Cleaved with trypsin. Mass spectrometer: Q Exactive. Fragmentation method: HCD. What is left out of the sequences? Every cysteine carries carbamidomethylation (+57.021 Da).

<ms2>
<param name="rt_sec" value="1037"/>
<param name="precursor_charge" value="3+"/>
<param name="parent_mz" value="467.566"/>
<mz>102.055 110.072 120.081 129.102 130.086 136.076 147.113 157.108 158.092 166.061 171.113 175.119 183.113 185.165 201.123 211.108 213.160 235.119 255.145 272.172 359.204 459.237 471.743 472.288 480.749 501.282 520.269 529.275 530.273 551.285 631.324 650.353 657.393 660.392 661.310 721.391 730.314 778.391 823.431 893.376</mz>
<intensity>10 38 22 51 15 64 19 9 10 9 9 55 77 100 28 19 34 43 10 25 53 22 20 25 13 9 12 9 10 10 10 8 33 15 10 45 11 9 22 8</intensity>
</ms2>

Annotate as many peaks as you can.
y1 +R	175.119
y2 +P	272.172
y3 +S	359.204
y4 +L	472.288
y7 +TSY	823.431
y8^2 +H	480.749
y9^2 +P	529.275
y1-18	157.108
y1-17	158.092
y2-17	255.145
y8-18^2	471.743
y9-18^2	520.269
b2-18	211.108
a1	102.055
a2	201.123
PH internal	235.119
H immonium	110.072
Y immonium	136.076

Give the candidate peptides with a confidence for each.
EVDPHTSYLSPR
P(correct): 0.99

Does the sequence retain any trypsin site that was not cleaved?
It has none.